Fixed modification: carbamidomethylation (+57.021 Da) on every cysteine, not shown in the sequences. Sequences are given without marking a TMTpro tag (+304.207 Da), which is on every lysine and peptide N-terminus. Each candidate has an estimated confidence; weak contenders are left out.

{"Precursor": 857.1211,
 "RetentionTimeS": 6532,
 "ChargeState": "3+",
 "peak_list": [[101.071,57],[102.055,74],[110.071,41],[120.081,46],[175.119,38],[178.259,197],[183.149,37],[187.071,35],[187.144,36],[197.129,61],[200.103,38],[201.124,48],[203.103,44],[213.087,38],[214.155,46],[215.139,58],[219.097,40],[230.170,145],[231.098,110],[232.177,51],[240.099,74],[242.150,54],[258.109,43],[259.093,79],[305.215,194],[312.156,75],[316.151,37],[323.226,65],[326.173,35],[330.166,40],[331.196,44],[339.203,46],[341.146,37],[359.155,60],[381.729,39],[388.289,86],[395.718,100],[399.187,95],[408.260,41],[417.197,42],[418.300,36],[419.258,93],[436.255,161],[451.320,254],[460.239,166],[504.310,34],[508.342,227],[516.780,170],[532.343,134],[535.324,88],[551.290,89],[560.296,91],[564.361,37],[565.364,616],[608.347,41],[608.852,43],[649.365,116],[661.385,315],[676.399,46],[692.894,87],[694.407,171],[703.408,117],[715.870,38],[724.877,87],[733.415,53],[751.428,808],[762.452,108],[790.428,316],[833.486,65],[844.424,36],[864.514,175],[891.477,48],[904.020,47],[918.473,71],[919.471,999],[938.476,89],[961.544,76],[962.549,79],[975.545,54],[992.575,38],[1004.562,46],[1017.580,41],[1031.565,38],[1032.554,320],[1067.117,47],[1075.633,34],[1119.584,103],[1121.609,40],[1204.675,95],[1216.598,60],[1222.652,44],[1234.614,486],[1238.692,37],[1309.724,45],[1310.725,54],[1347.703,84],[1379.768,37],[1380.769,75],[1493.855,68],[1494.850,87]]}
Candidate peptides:
- NLQ(deam)EEISDLTEQLGEGGK (firm)
Molecular formula: C97[13C]14H183N23[15N]4O41
Calculated mass: 2568.3416 Da
Precursor error: -0.0 ppm
Matched intensity: 64%
Organism: Mus musculus
Labelled peaks: 451.320 (y1 +K); 508.342 (y2 +G); 565.364 (y3 +G); 694.407 (y4 +E); 751.428 (y5 +G); 864.514 (y6 +L); 992.575 (y7 +Q); 1121.609 (y8 +E); 1222.652 (y9 +T); 419.258 (b1 +N); 532.343 (b2 +L); 661.385 (b3 +Q(deam)); 790.428 (b4 +E); 919.471 (b5 +E); 1032.554 (b6 +I); 1119.584 (b7 +S); 1234.614 (b8 +D); 1347.703 (b9 +L); 676.399 (y4-H2O); 733.415 (y5-H2O); 975.545 (y7-NH3); 1216.598 (b8-H2O); 891.477 (a5); 1004.562 (a6); 187.071 (internal GE); 187.144 (internal LT-CO); 197.129 (internal LT-H2O); 201.124 (internal IS); 203.103 (internal TE-CO); 213.087 (internal TE-H2O); 214.155 (internal QL-CO); 215.139 (internal LT); 231.098 (internal TE); 240.099 (internal EQ-H2O); 242.150 (internal QL); 258.109 (internal EQ); 259.093 (internal Q(deam)E); 312.156 (internal EIS-H2O); 316.151 (internal ISD); 330.166 (internal EIS); 341.146 (internal TEQ-H2O); 359.155 (internal TEQ); 417.197 (internal SDLT); 101.071 (Q immonium); 102.055 (E immonium); 305.215 (intact tag)

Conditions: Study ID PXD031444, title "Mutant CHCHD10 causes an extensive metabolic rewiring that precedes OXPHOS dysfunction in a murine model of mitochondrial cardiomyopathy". The material is from Mus musculus. The digesting enzyme was trypsin. Precursors were fragmented using HCD; instrument: Orbitrap Fusion Lumos.